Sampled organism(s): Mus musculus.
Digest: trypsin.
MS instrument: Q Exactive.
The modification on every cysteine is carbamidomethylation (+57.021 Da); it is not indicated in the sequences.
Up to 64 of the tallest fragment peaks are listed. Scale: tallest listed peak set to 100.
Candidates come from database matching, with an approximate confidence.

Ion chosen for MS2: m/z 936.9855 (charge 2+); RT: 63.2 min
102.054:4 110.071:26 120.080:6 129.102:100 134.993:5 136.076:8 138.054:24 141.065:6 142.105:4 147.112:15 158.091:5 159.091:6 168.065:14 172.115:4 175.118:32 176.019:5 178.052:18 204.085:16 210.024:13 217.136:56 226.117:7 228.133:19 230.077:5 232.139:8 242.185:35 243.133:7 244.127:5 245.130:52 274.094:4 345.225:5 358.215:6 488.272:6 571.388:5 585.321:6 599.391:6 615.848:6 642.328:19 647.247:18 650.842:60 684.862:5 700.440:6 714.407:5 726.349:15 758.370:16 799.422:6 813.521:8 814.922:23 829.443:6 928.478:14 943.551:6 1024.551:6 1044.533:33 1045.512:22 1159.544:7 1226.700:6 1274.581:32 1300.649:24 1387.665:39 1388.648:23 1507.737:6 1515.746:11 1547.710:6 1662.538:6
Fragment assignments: 647.247: y6+, 1044.533: y9+, 1159.544: y10+, 1274.581: y11+, 1387.665: y12+, 1515.746: y13+, 758.370: y13++, 814.922: y14++, 245.130: b2+, 358.215: b3+, 599.391: b5+, 714.407: b6+, 829.443: b7+, 1226.700: b10+, 217.136: a2+, 928.478: precursor-NH3++, 102.054: immonium E
Likeliest peptide: MILKIDDIRKPGESEE
Match confidence: 0.90
Runners-up: none
Chemical formula: C80H137N21O28S | Share of listed intensity explained: 34% | Source protein: T-complex protein 1 subunit epsilon (Cct5, P80316) | Precursor neutral mass: 1871.956 Da | Stretches of unproven order: M1-I2, I8-K10, P11-E16